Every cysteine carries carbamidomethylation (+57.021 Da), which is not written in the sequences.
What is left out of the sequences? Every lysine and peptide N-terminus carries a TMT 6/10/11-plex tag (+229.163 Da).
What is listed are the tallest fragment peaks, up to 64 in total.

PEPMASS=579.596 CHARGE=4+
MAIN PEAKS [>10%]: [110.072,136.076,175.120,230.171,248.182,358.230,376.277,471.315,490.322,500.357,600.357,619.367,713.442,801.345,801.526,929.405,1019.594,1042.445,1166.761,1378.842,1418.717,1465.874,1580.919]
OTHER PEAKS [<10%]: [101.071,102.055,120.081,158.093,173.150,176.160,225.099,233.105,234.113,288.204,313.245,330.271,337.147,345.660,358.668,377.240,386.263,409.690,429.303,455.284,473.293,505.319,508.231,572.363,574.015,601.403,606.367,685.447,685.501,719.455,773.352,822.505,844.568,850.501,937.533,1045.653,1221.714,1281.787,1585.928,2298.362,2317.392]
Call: QLEIHSPDAKHTVILR (0.99)
Calculated mass: 2314.3527 Da
Intensity explained: 55%
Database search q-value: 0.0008
Protein: Beta-1-syntrophin (SNTB1, Q13884)
Residues: 264-279
Organism: Homo sapiens
Order taken from the database: A9-H11, V13-I14
Interpreted peaks: y1 175.120; y2 288.204; y4 500.357; y5 601.403; y8 1166.761; y9 1281.787; y10 1378.842; y11 1465.874; b1 358.230; b2 471.315; b3 600.357; b4 713.442; b5 850.501; b6 937.533; y1-NH3 158.093; a3 572.363; a4 685.447; a5 822.505; internal HS 225.099; internal AK 429.303; imm(Q) 101.071; imm(E) 102.055; imm(H) 110.072; whole tag 230.171

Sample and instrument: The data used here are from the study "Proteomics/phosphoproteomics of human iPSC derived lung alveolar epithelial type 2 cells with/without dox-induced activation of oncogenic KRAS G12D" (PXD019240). Sample: Homo sapiens. Experimental condition: strain: iPSC line with NKX2-1 GFP and SFTPC tdTomato reporters; material: iPSC-derived alveolar epithelial type 2 cells; genotype: doxycycline-inducible KRAS G12D in AAVS1; extract: whole proteome; tmt mix: doxycycline vs vehicle. Peptides were produced with trypsin as the protease. Tandem mass spectra were obtained on Q Exactive HF-X. Peaks come from MaxQuant's processed lists, in which most multiply charged fragments are given as 1+.